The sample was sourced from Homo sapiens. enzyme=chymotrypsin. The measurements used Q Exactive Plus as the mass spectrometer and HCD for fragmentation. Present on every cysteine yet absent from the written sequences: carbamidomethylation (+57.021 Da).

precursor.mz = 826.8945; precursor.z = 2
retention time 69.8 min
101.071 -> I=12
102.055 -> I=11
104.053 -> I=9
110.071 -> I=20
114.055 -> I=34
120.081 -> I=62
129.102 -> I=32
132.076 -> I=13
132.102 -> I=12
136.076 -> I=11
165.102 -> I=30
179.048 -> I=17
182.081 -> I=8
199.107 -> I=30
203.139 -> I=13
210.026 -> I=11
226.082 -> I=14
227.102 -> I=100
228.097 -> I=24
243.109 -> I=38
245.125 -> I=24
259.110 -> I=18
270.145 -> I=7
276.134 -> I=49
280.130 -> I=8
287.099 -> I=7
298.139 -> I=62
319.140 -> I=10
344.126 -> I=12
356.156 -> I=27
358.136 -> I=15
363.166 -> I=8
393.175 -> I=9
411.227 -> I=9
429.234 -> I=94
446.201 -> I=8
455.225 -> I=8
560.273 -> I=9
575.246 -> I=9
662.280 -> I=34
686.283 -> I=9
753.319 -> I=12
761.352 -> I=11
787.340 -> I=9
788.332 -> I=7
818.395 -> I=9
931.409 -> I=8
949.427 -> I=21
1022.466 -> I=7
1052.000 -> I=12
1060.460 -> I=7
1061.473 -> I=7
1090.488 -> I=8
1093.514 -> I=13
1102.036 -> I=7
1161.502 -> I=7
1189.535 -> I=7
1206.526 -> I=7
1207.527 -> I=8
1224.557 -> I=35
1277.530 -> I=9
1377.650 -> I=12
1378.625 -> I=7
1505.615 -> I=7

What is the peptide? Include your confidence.
#1 FQSTVSKEDAMPEAL 99%

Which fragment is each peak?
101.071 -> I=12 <Q immonium>
102.055 -> I=11 <E immonium>
104.053 -> I=9 <M immonium>
110.071 -> I=20 <?>
114.055 -> I=34 <?>
120.081 -> I=62 <F immonium>
129.102 -> I=32 <?>
132.076 -> I=13 <?>
132.102 -> I=12 <y1>
136.076 -> I=11 <?>
165.102 -> I=30 <?>
179.048 -> I=17 <?>
182.081 -> I=8 <?>
199.107 -> I=30 <?>
203.139 -> I=13 <y2>
210.026 -> I=11 <?>
226.082 -> I=14 <?>
227.102 -> I=100 <?>
228.097 -> I=24 <?>
243.109 -> I=38 <?>
245.125 -> I=24 <?>
259.110 -> I=18 <b2-NH3>
270.145 -> I=7 <?>
276.134 -> I=49 <b2>
280.130 -> I=8 <internal PEA-H2O>
287.099 -> I=7 <?>
298.139 -> I=62 <internal PEA>
319.140 -> I=10 <?>
344.126 -> I=12 <?>
356.156 -> I=27 <?>
358.136 -> I=15 <?>
363.166 -> I=8 <b3>
393.175 -> I=9 <?>
411.227 -> I=9 <y4-H2O>
429.234 -> I=94 <y4>
446.201 -> I=8 <b4-H2O>
455.225 -> I=8 <?>
560.273 -> I=9 <y5>
575.246 -> I=9 <?>
662.280 -> I=34 <?>
686.283 -> I=9 <?>
753.319 -> I=12 <?>
761.352 -> I=11 <b14^2+>
787.340 -> I=9 <?>
788.332 -> I=7 <?>
818.395 -> I=9 <?>
931.409 -> I=8 <?>
949.427 -> I=21 <?>
1022.466 -> I=7 <?>
1052.000 -> I=12 <?>
1060.460 -> I=7 <?>
1061.473 -> I=7 <?>
1090.488 -> I=8 <?>
1093.514 -> I=13 <b10>
1102.036 -> I=7 <?>
1161.502 -> I=7 <?>
1189.535 -> I=7 <?>
1206.526 -> I=7 <?>
1207.527 -> I=8 <b11-NH3>
1224.557 -> I=35 <b11>
1277.530 -> I=9 <?>
1377.650 -> I=12 <y13>
1378.625 -> I=7 <?>
1505.615 -> I=7 <?>

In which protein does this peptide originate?
FERM, ARHGEF and pleckstrin domain-containing protein 1 (FARP1, Q9Y4F1), residues 566 to 580.

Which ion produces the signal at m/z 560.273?
m/z 560.273 is y5: the last 5 residues (MPEAL), charge 1+.